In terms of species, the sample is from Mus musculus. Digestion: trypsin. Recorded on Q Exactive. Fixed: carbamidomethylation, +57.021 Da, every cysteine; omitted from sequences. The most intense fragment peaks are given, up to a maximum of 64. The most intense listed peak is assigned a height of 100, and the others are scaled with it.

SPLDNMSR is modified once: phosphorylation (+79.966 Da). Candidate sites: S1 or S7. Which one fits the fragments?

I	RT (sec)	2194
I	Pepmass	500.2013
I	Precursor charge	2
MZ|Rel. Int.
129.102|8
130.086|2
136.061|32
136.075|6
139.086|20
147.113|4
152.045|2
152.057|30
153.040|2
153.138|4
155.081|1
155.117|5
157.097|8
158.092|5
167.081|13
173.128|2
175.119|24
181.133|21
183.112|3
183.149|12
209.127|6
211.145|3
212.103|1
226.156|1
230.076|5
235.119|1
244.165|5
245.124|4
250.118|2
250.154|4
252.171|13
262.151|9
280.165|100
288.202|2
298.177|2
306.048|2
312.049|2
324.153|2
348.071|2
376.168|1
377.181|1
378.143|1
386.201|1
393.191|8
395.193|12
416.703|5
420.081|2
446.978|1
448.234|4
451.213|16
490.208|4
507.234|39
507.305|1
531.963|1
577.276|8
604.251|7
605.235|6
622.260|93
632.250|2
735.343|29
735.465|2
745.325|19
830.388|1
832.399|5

The site is S1: S[Phospho]PLDNMSR. There is a fit between y4 at 507.234, y5 at 622.260 and y6 at 735.343 and S1, and none between y4 at 507.234, y5 at 622.260 and y6 at 735.343 and S7.

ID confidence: firm, 99%
Explained peaks:
* 158.092 = y1-17
* 167.081 = b2-98
* 175.119 = y1
* 183.149 = internal-PL-28
* 211.145 = internal-PL
* 230.076 = internal-DN
* 245.124 = y2-17
* 262.151 = y2
* 280.165 = b3-98
* 376.168 = y3-17
* 378.143 = b3
* 393.191 = y3
* 395.193 = b4-98
* 416.703 = y7^2
* 451.213 = prec-98^2
* 490.208 = y4-17
* 507.234 = y4
* 604.251 = y5-18
* 605.235 = y5-17
* 622.260 = y5
* 735.343 = y6
* 832.399 = y7